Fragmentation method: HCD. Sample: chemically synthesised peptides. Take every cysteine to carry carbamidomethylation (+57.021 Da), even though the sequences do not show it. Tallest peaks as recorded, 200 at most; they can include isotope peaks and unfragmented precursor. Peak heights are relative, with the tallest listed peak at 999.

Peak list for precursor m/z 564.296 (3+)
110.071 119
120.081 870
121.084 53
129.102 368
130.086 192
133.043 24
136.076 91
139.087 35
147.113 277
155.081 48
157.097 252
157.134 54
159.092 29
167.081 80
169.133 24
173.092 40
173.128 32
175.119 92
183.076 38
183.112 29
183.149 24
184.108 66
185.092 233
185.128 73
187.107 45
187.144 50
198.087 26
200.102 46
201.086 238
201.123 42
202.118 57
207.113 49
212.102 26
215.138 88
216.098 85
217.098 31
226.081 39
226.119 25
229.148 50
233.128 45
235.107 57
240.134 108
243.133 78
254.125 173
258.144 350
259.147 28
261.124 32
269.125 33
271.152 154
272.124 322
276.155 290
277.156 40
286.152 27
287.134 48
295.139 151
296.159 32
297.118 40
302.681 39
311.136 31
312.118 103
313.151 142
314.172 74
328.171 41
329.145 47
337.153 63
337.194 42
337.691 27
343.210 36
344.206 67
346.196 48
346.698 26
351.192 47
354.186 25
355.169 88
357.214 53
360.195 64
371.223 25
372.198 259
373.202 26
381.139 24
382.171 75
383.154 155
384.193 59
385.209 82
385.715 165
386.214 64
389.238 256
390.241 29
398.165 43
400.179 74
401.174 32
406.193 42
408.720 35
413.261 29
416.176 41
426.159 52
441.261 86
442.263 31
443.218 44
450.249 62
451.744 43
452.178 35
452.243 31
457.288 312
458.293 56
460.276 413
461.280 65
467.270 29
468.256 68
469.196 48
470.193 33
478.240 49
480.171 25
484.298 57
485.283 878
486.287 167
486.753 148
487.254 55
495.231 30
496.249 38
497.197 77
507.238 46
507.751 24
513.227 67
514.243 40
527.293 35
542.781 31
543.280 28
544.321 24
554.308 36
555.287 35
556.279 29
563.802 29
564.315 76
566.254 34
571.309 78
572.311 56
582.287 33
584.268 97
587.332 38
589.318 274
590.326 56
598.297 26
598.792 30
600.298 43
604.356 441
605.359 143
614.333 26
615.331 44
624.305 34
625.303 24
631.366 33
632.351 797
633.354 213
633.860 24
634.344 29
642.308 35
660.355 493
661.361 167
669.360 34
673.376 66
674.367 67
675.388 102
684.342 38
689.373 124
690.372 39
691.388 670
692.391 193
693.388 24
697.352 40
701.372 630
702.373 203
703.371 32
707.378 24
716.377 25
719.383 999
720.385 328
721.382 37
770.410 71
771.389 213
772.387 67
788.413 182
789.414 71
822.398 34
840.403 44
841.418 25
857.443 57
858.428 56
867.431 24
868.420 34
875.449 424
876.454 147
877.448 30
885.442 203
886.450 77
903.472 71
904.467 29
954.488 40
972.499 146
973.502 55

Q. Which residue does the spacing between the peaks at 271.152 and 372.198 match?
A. A difference of 101.046 is observed; it matches threonine (T), residue mass 101.048.

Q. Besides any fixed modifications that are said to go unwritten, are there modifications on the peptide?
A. No, none.

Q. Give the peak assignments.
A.
- 147.11: y1 +K
- 276.16: y2 +E
- 389.24: y3 +L
- 460.28: y4 +A
- 589.32: y5 +E
- 660.36: y6 +A
- 788.41: y7 +Q
- 875.45: y8 +S
- 972.50: y9 +P
- 486.75: y9++
- 271.15: b2 +NR
- 372.20: b3 +T
- 485.28: b4 +I
- 632.35: b5 +F
- 719.38: b6 +S
- 360.20: b6++
- 408.72: b7++ +P
- 903.47: b8 +S
- 129.10: y1-H2O
- 130.09: y1-NH3
- 258.14: y2-H2O
- 442.26: y4-H2O
- 571.31: y5-H2O
- 770.41: y7-H2O
- 771.39: y7-NH3
- 857.44: y8-H2O
- 954.49: y9-H2O
- 478.24: y9-NH3++
- 254.13: b2-NH3
- 354.19: b3-H2O
- 355.17: b3-NH3
- 467.27: b4-H2O
- 468.26: b4-NH3
- 615.33: b5-NH3
- 701.37: b6-H2O
- 351.19: b6-H2O++
- 507.75: b9-NH3++
- 542.78: b10-H2O++
- 344.21: a3
- 457.29: a4
- 604.36: a5
- 691.39: a6
- 157.10: internal-SP-CO
- 157.13: internal-AL-CO
- 167.08: internal-SP-H2O
- 173.09: internal-AE-CO
- 183.08: internal-AE-H2O
- 185.09: internal-SP
- 185.13: internal-AL
- 187.14: internal-TI-CO
- 198.09: internal-SQ-H2O
- 200.10: internal-QA
- 201.09: internal-AE
- 207.11: internal-FS-CO
- 215.14: internal-TI
- 216.10: internal-SQ
- 217.10: internal-FS-H2O
- 235.11: internal-FS
- 243.13: internal-LE
- 269.13: internal-SQA-H2O
- 272.12: internal-SPS
- 287.13: internal-SQA
- 295.14: internal-PSQ-H2O
- 296.16: internal-EAL-H2O
- 311.14: internal-QAE-H2O
- 313.15: internal-PSQ
- 314.17: internal-EAL
- 329.15: internal-QAE
- 385.21: internal-AEAL
- 416.18: internal-SQAE
- 513.23: internal-PSQAE
- 584.27: internal-PSQAEA
- 120.08: immonium F
- 121.08: immonium F iso1
- 259.15: y2-H2O iso1
- 277.16: y2 iso1
- 373.20: b3 iso1
- 390.24: y3 iso1
- 458.29: a4 iso1
- 461.28: y4 iso1
- 486.29: b4 iso1
- 487.25: y9++ iso1
- 543.28: b10-H2O++ iso1
- 572.31: y5-H2O iso1
- 590.33: y5 iso1
- 605.36: a5 iso1
- 633.35: b5 iso1
- 661.36: y6 iso1
- 692.39: a6 iso1
- 693.39: a6 iso2
- 702.37: b6-H2O iso1
- 703.37: b6-H2O iso2
- 720.39: b6 iso1
- 721.38: b6 iso2
- 772.39: y7-NH3 iso1
- 789.41: y7 iso1
- 876.45: y8 iso1
- 973.50: y9 iso1

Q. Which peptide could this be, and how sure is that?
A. NRTIFSPSQAEALEK
Assignment confidence: very high, 99%

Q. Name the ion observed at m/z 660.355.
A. m/z 660.355 is identified as y6, representing the last 6 residues (AEALEK), charge 1+.

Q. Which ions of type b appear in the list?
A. b2, b3, b4, b5, b6, b7 and b8.

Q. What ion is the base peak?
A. m/z 719.383 is b6: the first 6 residues (NRTIFS), charge 1+.

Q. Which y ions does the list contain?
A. y1, y2, y3, y4, y5, y6, y7, y8 and y9.